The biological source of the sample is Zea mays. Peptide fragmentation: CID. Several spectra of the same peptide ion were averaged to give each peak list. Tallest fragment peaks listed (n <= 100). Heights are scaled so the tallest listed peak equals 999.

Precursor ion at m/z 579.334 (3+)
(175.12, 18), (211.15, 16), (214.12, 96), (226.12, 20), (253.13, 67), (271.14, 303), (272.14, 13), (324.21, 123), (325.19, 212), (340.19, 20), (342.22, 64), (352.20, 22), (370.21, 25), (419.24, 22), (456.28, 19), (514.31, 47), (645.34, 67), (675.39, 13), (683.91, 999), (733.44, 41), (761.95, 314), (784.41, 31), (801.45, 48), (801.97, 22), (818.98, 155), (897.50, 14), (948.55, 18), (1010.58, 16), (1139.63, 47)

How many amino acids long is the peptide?
It has 15 residues.

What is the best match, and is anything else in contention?
VNGVPIELIRPEMLR
How sure: 99%

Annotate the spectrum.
{"683.91": "y11^2", "761.95": "y13^2", "271.14": "b3", "818.98": "y14^2", "214.12": "b2", "645.34": "y5", "253.13": "b3-H2O", "342.22": "a4", "801.45": "y6", "1139.63": "y9-NH3", "514.31": "y8^2", "733.44": "y12^2", "784.41": "y6-NH3", "370.21": "b4", "419.24": "y3", "352.20": "b4-H2O", "340.19": "internal PIE", "175.12": "y1", "1010.58": "y8-NH3", "211.15": "internal PI", "897.50": "y7-NH3", "675.39": "y11-NH3^2"}

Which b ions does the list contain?
b2, b3 and b4.